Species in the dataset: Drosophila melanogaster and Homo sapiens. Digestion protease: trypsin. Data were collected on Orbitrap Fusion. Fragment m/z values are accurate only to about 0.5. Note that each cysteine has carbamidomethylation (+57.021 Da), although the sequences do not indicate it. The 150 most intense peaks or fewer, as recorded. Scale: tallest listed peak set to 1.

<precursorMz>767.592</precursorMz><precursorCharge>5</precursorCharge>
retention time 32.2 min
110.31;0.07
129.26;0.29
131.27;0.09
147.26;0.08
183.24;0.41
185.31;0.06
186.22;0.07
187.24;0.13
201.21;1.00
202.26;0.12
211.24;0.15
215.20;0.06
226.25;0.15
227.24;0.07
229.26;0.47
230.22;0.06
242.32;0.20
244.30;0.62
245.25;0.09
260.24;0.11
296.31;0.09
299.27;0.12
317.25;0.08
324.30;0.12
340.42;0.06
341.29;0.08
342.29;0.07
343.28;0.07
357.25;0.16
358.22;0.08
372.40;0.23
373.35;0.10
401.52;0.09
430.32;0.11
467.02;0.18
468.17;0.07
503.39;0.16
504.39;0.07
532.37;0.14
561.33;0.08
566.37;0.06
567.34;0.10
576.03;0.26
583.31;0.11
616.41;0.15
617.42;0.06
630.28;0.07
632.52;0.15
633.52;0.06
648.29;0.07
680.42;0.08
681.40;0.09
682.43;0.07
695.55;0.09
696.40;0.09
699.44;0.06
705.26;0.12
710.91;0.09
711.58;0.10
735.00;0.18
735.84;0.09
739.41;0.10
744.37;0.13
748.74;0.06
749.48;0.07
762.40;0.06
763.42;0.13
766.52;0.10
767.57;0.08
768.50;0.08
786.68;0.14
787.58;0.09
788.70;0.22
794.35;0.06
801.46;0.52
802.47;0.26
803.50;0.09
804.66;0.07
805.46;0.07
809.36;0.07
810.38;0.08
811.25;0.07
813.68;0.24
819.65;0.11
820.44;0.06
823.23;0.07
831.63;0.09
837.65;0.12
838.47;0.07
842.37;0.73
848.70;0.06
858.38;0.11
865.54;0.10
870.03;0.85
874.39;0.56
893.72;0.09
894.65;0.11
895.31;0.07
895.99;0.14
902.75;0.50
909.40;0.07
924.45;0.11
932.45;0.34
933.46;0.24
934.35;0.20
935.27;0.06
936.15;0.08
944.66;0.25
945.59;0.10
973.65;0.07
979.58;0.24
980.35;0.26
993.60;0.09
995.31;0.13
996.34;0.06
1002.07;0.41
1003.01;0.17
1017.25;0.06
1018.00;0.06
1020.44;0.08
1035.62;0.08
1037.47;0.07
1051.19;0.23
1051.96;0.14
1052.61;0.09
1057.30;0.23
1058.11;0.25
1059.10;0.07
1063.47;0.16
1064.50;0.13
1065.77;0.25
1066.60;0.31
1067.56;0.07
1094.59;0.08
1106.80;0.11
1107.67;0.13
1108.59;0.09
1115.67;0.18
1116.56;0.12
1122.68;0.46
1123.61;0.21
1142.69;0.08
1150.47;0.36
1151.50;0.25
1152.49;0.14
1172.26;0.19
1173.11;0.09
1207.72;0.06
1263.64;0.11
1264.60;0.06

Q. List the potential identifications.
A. EVIQDVTLHDLDVANARPQGGQDVLSMMGQLMKPK (prob. 99%)

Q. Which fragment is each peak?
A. 147.26 [y1+], 201.21 [a2+], 229.26 [b2+], 244.30 [y2+], 372.40 [y3+], 503.39 [y4+], 504.39 [y4+ isotope], 576.03 [b10++ or y10++], 616.41 [y5+], 617.42 [y5+ isotope], 632.52 [b11++ or y11++], 739.41 [b13++ or y13++], 744.37 [y6+], 786.68 [y22+++ or b22+++], 801.46 [y7+], 802.47 [y7+ isotope], 932.45 [y8+], 933.46 [y8+ isotope], 1035.62 [b9+], 1051.19 [y19++ or y29+++], 1058.11 [b19++], 1063.47 [y9+], 1064.50 [y9+ isotope], 1122.68 [y31+++ or a10+], 1150.47 [y10+ or b10+], 1263.64 [y11+ or b11+]

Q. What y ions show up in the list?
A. y1, y2, y3, y4, y5, y6, y7, y8 and y9.

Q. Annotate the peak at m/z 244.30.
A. What appears at m/z 244.30 is y2+, namely the last 2 residues (PK), charge 1+.

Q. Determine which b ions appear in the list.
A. b2, b9 and b19.